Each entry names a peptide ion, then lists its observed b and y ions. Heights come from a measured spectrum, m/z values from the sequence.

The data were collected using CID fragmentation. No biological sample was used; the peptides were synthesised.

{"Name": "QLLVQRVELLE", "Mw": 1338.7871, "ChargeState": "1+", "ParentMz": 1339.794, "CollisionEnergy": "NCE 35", "mz_values": [454.302,582.361,738.462,758.441,837.531,886.499,966.573,985.568,1079.657,1098.652,1192.741,1211.736], "intensity_values": [0.029,0.042,0.133,0.106,0.170,0.045,0.554,0.147,0.201,0.092,0.325,1.000], "annotation": ["b4","b5","b6","y6","b7","y7","b8","y8","b9","y9","b10","y10"]}

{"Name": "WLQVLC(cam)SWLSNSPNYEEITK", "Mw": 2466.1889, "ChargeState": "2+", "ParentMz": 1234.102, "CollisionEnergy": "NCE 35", "mz_values": [361.245,428.229,490.287,527.298,597.786,619.330,640.382,641.302,782.393,800.412,834.399,887.444,896.436,914.415,970.957,993.489,1020.491,1073.524,1080.521,1084.520,1141.062,1186.608,1194.564,1273.640,1281.596,1387.683,1394.680,1474.715,1571.767,1580.759,1667.791,1685.810,1827.822,1848.874,1940.906,1977.916], "intensity_values": [0.009,0.028,0.080,0.059,0.008,0.097,0.063,0.031,0.097,0.071,0.027,0.075,0.067,0.045,0.032,0.762,0.021,0.203,0.632,0.134,0.348,0.394,0.469,0.053,1.000,0.161,0.450,0.277,0.021,0.228,0.261,0.027,0.233,0.004,0.127,0.053], "annotation": ["y3","b3","y4","b4","y10 2+","y5","b5","y11 2+","y6","b6","y14 2+","b7","y7","y15 2+","y16 2+","y8","y17 2+","b8","y9","y18 2+","y19 2+","b9","y10","b10","y11","b11","y12","b12","b13","y13","y14","b14","y15","b15","y16","b16"]}

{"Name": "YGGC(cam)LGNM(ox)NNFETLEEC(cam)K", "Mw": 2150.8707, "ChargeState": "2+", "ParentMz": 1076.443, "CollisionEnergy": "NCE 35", "mz_values": [307.143,436.186,438.144,551.228,565.229,608.250,642.282,678.313,715.800,722.293,779.360,801.332,857.874,869.328,908.403,937.890,966.400,983.371,994.911,1055.471,1097.414,1169.514,1244.482,1283.557,1373.525,1430.593,1474.573,1544.636,1587.657,1601.657,1714.741,1716.699,1845.742,1988.815], "intensity_values": [0.044,0.238,0.049,0.081,0.619,0.071,0.023,0.401,0.004,0.066,1.000,0.055,0.081,0.093,0.626,0.075,0.364,0.149,0.066,0.487,0.109,0.365,0.118,0.541,0.300,0.343,0.080,0.278,0.212,0.746,0.165,0.215,0.103,0.038], "annotation": ["y2","y3","b4","b5","y4","b6","y10 2+","y5","y11 2+","b7","y6","y13 2+","y14 2+","b8","y7","y15 2+","y16 2+","b9","y17 2+","y8","b10","y9","b11","y10","b12","y11","b13","y12","b14","y13","y14","b15","b16","y17"]}

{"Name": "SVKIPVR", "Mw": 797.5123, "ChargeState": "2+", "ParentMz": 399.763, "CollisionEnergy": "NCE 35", "mz_values": [175.119,187.108,263.173,274.187,306.713,312.708,315.203,356.247,371.240,428.287,484.324,525.340,612.419,624.408,711.488], "intensity_values": [0.055,0.097,0.001,0.004,1.000,0.005,0.069,0.051,0.815,0.285,0.636,0.003,0.556,0.039,0.001], "annotation": ["y1","b2","b5 2+","y2","y5 2+","b6 2+","b3","y6 2+","y3","b4","y4","b5","y5","b6","y6"]}

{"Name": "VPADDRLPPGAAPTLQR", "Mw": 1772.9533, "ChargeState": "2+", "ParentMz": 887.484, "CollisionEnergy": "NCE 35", "mz_values": [268.166,303.178,383.193,407.233,416.262,481.259,498.219,504.285,517.309,545.288,614.362,629.333,638.878,654.321,679.857,685.399,696.391,736.399,753.905,756.436,767.405,789.423,800.428,813.458,837.950,864.457,910.510,961.510,1007.563,1018.532,1089.569,1120.647,1160.606,1257.659,1276.748,1358.706,1391.775,1471.790,1506.802,1599.849], "intensity_values": [0.004,0.006,0.009,0.004,0.005,0.011,0.028,0.053,0.006,0.003,0.040,0.006,0.344,0.114,0.006,0.037,1.000,0.017,0.065,0.042,0.096,0.063,0.016,0.030,0.026,0.013,0.039,0.006,0.310,0.008,0.037,0.087,0.049,0.001,0.006,0.009,0.003,0.009,0.001,0.035], "annotation": ["b3","y2","b4","y8 2+","y3","b9 2+","b5","y10 2+","y4","b11 2+","y5","b13 2+","y12 2+","b6","b14 2+","y6","y13 2+","b15 2+","y14 2+","y7","b7","y15 2+","b16 2+","y8","y16 2+","b8","y9","b9","y10","b10","b11","y11","b12","b13","y12","b14","y13","b15","y14","b16"]}

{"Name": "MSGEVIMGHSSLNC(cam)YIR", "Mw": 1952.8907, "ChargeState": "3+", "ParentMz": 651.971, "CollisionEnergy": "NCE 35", "mz_values": [219.080,226.137,276.101,288.203,306.152,363.174,405.144,419.716,451.266,463.232,504.212,515.228,558.744,575.277,603.788,611.297,615.286,617.296,669.308,725.850,748.337,752.323,775.384,805.358,833.855,838.424,839.906,868.416,890.397,911.932,925.456,942.417,1012.488,1029.449,1116.481,1149.547,1206.568,1343.608,1450.693], "intensity_values": [0.065,0.008,0.022,0.024,0.004,0.028,0.116,0.051,0.044,0.036,0.097,0.051,0.053,0.057,0.241,0.105,0.109,0.085,0.209,0.713,0.039,0.033,0.393,0.048,0.021,0.037,0.103,1.000,0.046,0.926,0.044,0.005,0.027,0.005,0.039,0.014,0.015,0.008,0.003], "annotation": ["b2","y3 2+","b3","y2","y4 2+","y5 2+","b4","y6 2+","y3","y7 2+","b5","b10 2+","b11 2+","y9 2+","y10 2+","y4","b12 2+","b6","y11 2+","y12 2+","b7","b14 2+","y13 2+","b8","b15 2+","y6","y14 2+","y15 2+","b16 2+","y16 2+","y7","b9","y8","b10","b11","y9","y10","b13","y12"]}

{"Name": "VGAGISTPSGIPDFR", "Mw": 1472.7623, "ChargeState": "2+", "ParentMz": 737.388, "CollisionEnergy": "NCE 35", "mz_values": [228.134,285.156,322.187,396.206,398.240,437.214,444.732,485.272,495.256,534.267,538.772,586.320,595.314,623.825,647.351,659.344,683.372,687.854,704.373,770.404,791.405,827.426,888.457,940.510,989.505,1037.563,1076.537,1152.589,1189.621,1246.643,1299.658,1317.680,1374.701], "intensity_values": [0.002,0.016,0.368,0.001,0.153,0.054,0.005,0.026,0.007,0.777,0.004,0.109,0.004,0.038,0.025,0.035,0.001,0.013,0.047,0.013,0.038,0.011,1.000,0.376,0.233,0.005,0.610,0.279,0.022,0.010,0.020,0.003,0.001], "annotation": ["b3","b4","y2","y7 2+","b5","y3","y8 2+","b6","y9 2+","y4","y10 2+","b7","y11 2+","y12 2+","y5","y13 2+","b8","y14 2+","y6","b9","y7","b10","y8","b11","y9","b12","y10","b13","y11","y12","b14","y13","y14"]}

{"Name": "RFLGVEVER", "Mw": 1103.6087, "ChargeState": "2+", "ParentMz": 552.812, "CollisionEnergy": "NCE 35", "mz_values": [175.119,287.179,304.162,304.177,351.700,401.227,401.235,403.230,417.261,465.756,474.282,474.761,532.273,573.351,631.341,688.362,702.393,801.446,801.462,930.504,948.515], "intensity_values": [0.347,0.064,0.049,0.049,0.003,0.009,0.009,0.458,0.052,0.002,0.065,0.065,0.052,0.180,0.044,0.189,0.754,0.564,0.564,1.000,0.586], "annotation": ["y1","b5 2+","y2","b2","b6 2+","y7 2+","b7 2+","y3","b3","b8 2+","b4","y8 2+","y4","b5","y5","y6","b6","y7","b7","b8","y8"]}

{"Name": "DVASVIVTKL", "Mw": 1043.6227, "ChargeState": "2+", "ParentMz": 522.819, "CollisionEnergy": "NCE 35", "mz_values": [215.103,260.197,286.140,361.245,373.172,415.771,457.271,460.313,465.305,472.240,573.397,585.324,672.465,684.393,759.497,785.440,830.535,913.535], "intensity_values": [0.060,0.035,0.014,0.013,0.099,0.010,1.000,0.017,0.004,0.056,0.032,0.192,0.011,0.070,0.019,0.089,0.043,0.236], "annotation": ["b2","y2","b3","y3","b4","y8 2+","b9 2+","y4","y9 2+","b5","y5","b6","y6","b7","y7","b8","y8","b9"]}

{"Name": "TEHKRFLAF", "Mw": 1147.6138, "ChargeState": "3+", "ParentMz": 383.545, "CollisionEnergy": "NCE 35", "mz_values": [166.086,231.098,237.123,248.629,326.680,327.192,350.207,368.156,391.240,400.214,456.756,459.769,492.275,496.251,497.276,524.290,652.353,653.377,781.472,799.421], "intensity_values": [0.228,0.037,0.021,0.001,0.004,0.007,0.012,0.252,0.008,0.004,0.059,0.249,1.000,0.005,0.002,0.050,0.001,0.002,0.001,0.001], "annotation": ["y1","b2","y2","b4 2+","b5 2+","y5 2+","y3","b3","y6 2+","b6 2+","b7 2+","y7 2+","b8 2+","b4","y4","y8 2+","b5","y5","y6","b6"]}